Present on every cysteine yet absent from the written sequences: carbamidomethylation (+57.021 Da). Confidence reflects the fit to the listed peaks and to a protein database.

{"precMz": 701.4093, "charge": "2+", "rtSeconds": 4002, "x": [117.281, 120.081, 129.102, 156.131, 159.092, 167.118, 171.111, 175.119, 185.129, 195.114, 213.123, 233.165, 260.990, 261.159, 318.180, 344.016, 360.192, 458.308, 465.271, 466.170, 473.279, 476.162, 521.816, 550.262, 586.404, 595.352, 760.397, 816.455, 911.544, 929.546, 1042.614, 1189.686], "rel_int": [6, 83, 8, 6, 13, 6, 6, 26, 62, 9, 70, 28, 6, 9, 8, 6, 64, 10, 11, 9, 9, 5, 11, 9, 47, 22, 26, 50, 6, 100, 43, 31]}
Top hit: [+42.0106]-GLFIIDDKGILR
Assignment confidence: 0.80
Measured neutral mass: 1400.804 Da
Marked peaks:
* 120.08 = Imm-F
* 171.11 = GI internal
* 175.12 = y1
* 185.13 = a2
* 195.11 = b2-H2O
* 213.12 = b2
* 233.17 = LF-CO internal
* 261.16 = LF internal
* 360.19 = b3
* 458.31 = y4
* 465.27 = y8^2
* 473.28 = b4
* 521.82 = y9^2
* 586.40 = y5
* 595.35 = y10^2
* 816.46 = y7
* 911.54 = y8-H2O
* 929.55 = y8
* 1042.61 = y9
* 1189.69 = y10

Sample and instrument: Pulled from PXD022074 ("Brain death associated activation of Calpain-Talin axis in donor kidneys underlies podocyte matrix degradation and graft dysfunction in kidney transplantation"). Organism: Homo sapiens. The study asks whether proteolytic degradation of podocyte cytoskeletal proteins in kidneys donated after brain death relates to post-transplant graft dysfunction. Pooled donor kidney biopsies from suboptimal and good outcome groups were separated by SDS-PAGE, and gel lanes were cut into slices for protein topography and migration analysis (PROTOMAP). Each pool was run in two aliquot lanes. Recorded for this sample: run type: fraction series; material: kidney cortex biopsy, pooled; fraction: gel slice 20. enzyme=trypsin. Source instrument: Q Exactive HF.